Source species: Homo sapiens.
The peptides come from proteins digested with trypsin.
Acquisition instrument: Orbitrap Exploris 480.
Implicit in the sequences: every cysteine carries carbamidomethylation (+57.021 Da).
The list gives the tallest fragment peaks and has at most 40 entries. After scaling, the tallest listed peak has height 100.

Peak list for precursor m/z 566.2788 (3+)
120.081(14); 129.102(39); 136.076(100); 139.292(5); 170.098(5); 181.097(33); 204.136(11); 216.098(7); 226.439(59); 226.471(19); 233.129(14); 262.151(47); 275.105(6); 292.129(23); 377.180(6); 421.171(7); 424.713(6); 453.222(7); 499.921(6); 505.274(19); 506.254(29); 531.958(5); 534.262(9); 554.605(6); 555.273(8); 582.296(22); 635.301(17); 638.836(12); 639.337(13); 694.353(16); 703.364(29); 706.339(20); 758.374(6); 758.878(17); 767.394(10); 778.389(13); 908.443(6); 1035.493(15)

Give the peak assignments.
262.151: y2
377.180: y3
505.274: y4
778.389: y6
1035.493: y8
582.296: y9²⁺
638.836: y10²⁺
703.364: y11²⁺
767.394: y12²⁺
292.129: b2
421.171: b3
534.262: b4
694.353: y11-H2O²⁺
758.374: y12-H2O²⁺
758.878: y12-NH3²⁺
275.105: b2-NH3
136.076: imm. Y
639.337: y10²⁺ iso1

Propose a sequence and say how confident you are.
1) YQELKQECIKDSR (prob. 90%)

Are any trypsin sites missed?
n = 2; after K5 and K10.

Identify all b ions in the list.
b2, b3 and b4.